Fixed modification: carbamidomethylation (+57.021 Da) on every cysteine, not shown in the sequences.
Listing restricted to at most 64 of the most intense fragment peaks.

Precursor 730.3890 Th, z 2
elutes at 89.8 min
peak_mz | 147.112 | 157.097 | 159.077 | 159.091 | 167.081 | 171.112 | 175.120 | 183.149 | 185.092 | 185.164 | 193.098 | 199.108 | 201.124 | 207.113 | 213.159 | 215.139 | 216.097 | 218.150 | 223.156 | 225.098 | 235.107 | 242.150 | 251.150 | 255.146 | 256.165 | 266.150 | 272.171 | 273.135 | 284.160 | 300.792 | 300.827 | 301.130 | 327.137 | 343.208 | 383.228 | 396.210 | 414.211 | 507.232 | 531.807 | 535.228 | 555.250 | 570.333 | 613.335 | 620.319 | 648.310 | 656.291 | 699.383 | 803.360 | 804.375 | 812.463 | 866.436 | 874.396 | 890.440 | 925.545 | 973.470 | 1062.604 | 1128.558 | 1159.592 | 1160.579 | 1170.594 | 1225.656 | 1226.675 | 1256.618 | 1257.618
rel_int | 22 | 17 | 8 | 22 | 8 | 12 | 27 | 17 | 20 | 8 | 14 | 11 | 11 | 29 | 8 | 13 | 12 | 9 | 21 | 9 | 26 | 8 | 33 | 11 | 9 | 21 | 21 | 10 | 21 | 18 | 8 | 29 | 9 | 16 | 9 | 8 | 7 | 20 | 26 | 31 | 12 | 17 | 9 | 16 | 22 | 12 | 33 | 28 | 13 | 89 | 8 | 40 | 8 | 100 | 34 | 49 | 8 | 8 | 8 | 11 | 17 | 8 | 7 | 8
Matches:
#1 AYYHLLEQVAPR [very strong, 99%]
Modified residues: none
Calculated monoisotopic mass: 1458.7619 Da
Precursor error: +1.0 ppm
Matched intensity: 57%
Neutral mass: 1458.763 Da
Order not fixed by the main ion series: A1-Y2, Q8-V9
Peak assignments: 171.112 (internal VA), 175.120 (y1), 207.113 (a2), 223.156 (internal HL-CO), 235.107 (b2), 251.150 (internal HL), 255.146 (y2-NH3), 272.171 (y2), 273.135 (internal YH-CO), 301.130 (internal YH), 343.208 (y3), 414.211 (internal YHL), 507.232 (a4), 531.807 (y9++), 535.228 (b4), 570.333 (y5), 613.335 (y10++), 620.319 (a5), 648.310 (b5), 699.383 (y6), 812.463 (y7), 890.440 (b7), 925.545 (y8), 1062.604 (y9), 1170.594 (b10-H2O), 1225.656 (y10)

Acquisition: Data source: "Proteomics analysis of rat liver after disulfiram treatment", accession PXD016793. The sample comes from Rattus norvegicus. Sample conditions: strain: Sprague-Dawley; material: liver; treatment: none (standard diet alone); dose: 0 mg/kg body weight; medium: standard diet; time: 12 weeks. Enzyme: trypsin. The mass spectrometer used was Q Exactive, with HCD as the fragmentation method.